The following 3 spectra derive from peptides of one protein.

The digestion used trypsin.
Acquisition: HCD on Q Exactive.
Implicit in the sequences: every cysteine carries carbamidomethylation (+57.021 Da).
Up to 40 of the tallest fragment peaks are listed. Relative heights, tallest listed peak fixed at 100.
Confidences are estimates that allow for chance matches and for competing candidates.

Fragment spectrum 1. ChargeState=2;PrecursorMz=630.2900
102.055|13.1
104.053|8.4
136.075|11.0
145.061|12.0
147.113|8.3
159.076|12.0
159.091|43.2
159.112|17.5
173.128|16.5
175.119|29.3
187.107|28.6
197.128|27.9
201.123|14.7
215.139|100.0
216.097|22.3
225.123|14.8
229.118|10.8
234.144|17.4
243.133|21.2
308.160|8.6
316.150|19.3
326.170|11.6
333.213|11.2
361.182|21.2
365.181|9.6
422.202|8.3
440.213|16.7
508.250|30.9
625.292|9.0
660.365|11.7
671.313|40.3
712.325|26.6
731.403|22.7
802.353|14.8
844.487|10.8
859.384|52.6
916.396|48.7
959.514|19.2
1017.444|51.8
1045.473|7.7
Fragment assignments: y1 at 175.12, y3 at 361.18, y4 at 508.25, y5 at 671.31, y6 at 802.35, y8 at 916.40, y9 at 1017.44, b2 at 243.13, b2-H2O at 225.12, b3-H2O at 326.17, b5-H2O at 440.21, a1 at 102.06, a2 at 215.14, int TG at 159.08, int TGG at 216.10, imm M at 104.05, imm Y at 136.08
Proposed peptides: {"ELTGGMYFGER": 0.99}

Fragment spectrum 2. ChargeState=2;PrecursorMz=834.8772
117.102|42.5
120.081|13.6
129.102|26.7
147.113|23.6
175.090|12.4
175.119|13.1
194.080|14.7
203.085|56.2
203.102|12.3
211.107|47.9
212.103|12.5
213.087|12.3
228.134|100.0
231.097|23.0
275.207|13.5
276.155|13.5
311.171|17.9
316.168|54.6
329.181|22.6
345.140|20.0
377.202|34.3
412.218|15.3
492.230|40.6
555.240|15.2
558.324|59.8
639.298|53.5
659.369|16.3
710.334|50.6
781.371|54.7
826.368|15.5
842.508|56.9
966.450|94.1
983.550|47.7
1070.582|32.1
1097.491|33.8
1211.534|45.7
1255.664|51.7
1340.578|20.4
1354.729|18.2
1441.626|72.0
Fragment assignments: y1 at 147.11, y2 at 276.16, y3 at 377.20, y4 at 492.23, y5 at 639.30, y6 at 710.33, y7 at 781.37, y9 at 966.45, y10 at 1097.49, y11 at 1211.53, y12 at 1340.58, y13 at 1441.63, b2 at 228.13, b3 at 329.18, y1-H2O at 129.10, b2-NH3 at 211.11, b3-H2O at 311.17, b5-NH3 at 555.24, prec-NH3++ at 826.37, int TE-CO at 203.10, int TE-H2O at 213.09, int TE at 231.10, int TEN at 345.14, imm F at 120.08
Proposed peptides: {"VQTENMGQAAFDTEK": 0.99}

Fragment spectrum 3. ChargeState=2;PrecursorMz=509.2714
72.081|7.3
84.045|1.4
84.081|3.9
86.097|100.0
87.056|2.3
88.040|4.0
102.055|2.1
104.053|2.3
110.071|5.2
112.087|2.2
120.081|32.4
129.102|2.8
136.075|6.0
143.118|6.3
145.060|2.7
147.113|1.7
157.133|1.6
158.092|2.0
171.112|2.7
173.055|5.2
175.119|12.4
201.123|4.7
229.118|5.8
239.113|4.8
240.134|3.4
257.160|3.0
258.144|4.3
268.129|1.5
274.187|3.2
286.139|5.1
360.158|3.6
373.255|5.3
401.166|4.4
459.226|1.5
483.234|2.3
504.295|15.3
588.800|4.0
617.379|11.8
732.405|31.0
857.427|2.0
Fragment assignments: y1 at 175.12, y2 at 274.19, y3 at 373.26, y4 at 504.30, y5 at 617.38, y6 at 732.41, b2 at 173.06, b3 at 286.14, b4 at 401.17, y1-NH3 at 158.09, y2-NH3 at 257.16, b3-H2O at 268.13, a1 at 88.04, a2 at 145.06, a3 at 258.14, int GI-CO at 143.12, int GI at 171.11, int ID-CO at 201.12, int ID at 229.12, int DIM at 360.16, int DIMV at 459.23, imm V at 72.08, imm L/I at 86.10, imm M at 104.05, imm R-NH3 at 112.09
Proposed peptides: {"DGIDIMVVR": 0.99}

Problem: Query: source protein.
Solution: 3-isopropylmalate dehydrogenase (leuB, A3DHI2, Acetivibrio thermocellus).

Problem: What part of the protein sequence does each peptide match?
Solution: DGIDIMVVR (128-136), ELTGGMYFGER (137-147), VQTENMGQAAFDTEK (150-164).

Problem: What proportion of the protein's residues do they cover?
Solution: 35/362 residues (10%).